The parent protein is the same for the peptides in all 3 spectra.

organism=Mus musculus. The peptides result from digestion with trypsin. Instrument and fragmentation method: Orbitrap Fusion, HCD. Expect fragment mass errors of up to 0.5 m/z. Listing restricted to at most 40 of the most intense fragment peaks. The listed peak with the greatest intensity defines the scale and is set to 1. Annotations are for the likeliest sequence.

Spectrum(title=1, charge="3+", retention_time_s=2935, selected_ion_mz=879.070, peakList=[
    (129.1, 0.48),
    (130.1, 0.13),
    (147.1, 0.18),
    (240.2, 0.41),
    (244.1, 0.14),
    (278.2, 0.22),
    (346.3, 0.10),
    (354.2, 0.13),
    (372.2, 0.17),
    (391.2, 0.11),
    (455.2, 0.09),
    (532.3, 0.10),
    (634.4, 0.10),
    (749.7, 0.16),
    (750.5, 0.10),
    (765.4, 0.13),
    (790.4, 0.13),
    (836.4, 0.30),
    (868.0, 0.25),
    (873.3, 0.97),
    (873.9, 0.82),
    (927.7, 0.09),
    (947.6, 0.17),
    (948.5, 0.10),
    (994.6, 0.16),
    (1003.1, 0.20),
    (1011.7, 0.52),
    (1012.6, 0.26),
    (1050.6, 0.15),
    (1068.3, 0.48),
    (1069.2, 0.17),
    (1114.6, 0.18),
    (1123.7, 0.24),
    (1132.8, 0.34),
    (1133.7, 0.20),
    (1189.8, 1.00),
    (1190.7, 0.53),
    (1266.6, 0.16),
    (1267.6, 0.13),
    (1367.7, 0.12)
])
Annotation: 147.1 = y1, 278.2 = y2, 391.2 = y3, 634.4 = y5, 765.4 = y6, 947.6 = y15²⁺, 1011.7 = y16²⁺, 1068.3 = y17²⁺, 1132.8 = y18²⁺, 1189.8 = y19²⁺, 836.4 = y20³⁺, 372.2 = b3, 129.1 = y1-H2O, 240.2 = b2-H2O, 354.2 = b3-H2O, 994.6 = b8-H2O, 873.3 = precursor-H2O³⁺
Potential peptides:
1. EKNEIQNRLEEDQEDMNELMK (confident)

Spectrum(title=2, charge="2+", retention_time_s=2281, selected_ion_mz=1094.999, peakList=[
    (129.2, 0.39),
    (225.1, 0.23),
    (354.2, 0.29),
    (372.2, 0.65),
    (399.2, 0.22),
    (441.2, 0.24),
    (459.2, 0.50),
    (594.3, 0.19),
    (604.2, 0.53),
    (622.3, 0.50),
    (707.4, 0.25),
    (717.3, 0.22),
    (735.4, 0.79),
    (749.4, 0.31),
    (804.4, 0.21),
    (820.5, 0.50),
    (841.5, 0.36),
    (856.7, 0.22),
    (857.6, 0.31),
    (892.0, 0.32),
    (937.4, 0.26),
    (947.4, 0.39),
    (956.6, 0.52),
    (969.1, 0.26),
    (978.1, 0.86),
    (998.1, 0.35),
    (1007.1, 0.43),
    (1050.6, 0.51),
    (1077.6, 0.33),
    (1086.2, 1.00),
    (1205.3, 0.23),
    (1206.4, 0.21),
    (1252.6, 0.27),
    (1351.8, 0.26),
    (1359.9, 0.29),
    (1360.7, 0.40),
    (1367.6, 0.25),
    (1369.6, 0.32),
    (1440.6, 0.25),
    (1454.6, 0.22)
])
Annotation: 749.4 = y7, 820.5 = y8, 1050.6 = y10, 1252.6 = y12, 1367.6 = y13, 1454.6 = y14, 978.1 = y18²⁺, 372.2 = b3, 459.2 = b4, 622.3 = b5, 735.4 = b6, 937.4 = b8, 1369.6 = b12, 1440.6 = b13, 841.5 = b15²⁺, 892.0 = b16²⁺, 956.6 = b17²⁺, 1007.1 = b18²⁺, 969.1 = y18-H2O²⁺, 354.2 = b3-H2O, 441.2 = b4-H2O, 604.2 = b5-H2O, 717.3 = b6-H2O, 804.4 = b7-H2O, 594.3 = a5, 707.4 = a6, 1086.2 = precursor-H2O²⁺
Potential peptides:
1. FSHSYLSDSDTEAKLTETSA (confident)

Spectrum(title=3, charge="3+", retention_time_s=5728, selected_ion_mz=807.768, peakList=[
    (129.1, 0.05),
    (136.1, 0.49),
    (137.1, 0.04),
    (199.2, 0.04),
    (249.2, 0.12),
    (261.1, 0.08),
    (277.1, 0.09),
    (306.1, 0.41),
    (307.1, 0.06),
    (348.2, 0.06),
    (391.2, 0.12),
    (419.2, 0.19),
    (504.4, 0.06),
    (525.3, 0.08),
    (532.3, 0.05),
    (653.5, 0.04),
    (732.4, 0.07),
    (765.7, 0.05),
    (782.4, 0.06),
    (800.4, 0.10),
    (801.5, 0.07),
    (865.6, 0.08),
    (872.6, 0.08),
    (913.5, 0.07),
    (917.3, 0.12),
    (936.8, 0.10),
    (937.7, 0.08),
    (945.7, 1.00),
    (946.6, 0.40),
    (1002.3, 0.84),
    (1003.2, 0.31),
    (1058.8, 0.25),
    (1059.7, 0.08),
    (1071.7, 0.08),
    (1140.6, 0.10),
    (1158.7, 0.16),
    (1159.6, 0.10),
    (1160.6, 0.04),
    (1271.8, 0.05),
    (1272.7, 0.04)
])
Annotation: 525.3 = y4, 653.5 = y5, 800.4 = y6, 913.5 = y7, 1071.7 = y9, 1158.7 = y10, 1271.8 = y11, 765.7 = y13²⁺, 865.6 = y15²⁺, 917.3 = y16²⁺, 945.7 = y17²⁺, 1002.3 = y18²⁺, 1058.8 = y19²⁺, 306.1 = b3, 419.2 = b4, 532.3 = b5, 129.1 = y1-H2O, 782.4 = y6-H2O, 391.2 = a4, 504.4 = a5, 936.8 = y17-H2O²⁺ or y17-NH3²⁺, 1140.6 = y10-H2O or y20²⁺, 136.1 = imm(Y), 1159.6 = y10+i, 1272.7 = y11+i
Potential peptides:
1. AAYLLGCSLEELSSAIFKHQLK (confident)

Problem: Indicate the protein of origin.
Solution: Unconventional myosin-XVIIIa (Myo18a, Q9JMH9).